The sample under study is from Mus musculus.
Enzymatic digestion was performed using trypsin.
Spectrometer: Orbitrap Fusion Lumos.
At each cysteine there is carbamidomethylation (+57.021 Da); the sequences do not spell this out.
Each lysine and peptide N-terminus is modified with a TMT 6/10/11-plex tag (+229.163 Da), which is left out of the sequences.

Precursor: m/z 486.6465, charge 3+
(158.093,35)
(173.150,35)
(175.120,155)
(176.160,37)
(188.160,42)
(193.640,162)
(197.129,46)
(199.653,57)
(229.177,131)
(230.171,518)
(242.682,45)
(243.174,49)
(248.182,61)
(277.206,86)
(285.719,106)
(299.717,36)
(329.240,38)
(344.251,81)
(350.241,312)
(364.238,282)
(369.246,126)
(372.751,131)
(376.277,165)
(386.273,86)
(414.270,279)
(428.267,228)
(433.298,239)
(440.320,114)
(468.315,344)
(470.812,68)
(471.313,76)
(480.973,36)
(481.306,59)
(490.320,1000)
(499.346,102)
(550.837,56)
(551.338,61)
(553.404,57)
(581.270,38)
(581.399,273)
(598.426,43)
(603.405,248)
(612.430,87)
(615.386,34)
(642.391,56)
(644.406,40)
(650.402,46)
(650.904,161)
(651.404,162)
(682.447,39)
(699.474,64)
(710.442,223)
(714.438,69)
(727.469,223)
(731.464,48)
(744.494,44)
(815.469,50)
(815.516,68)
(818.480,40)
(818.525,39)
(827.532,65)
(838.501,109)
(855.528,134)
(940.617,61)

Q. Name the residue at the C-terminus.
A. It is lysine (K).

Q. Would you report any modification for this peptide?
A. None to report.

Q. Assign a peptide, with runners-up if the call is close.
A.
#1 RVIEQLGGK, 99%

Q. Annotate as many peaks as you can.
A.
b(1)^2: 193.640
tag ion: 230.171
b(2)^2: 243.174
b(3)^2: 299.717
b(4)^2: 364.238
y(1): 376.277
b(1): 386.273
b(5)^2: 428.267
y(2): 433.298
b(2)-NH3: 468.315
precursor-NH3^3: 480.973
precursor-NH3^3 13C: 481.306
y(3): 490.320
b(3)-NH3: 581.399
b(3): 598.426
y(4): 603.405
a(4): 699.474
b(4)-NH3: 710.442
y(5)-NH3: 714.438
b(4): 727.469
y(5): 731.464
a(5): 827.532
b(5)-NH3: 838.501
b(5): 855.528

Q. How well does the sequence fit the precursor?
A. That is an error of +3.1 ppm, since the calculated m/z is 486.6450.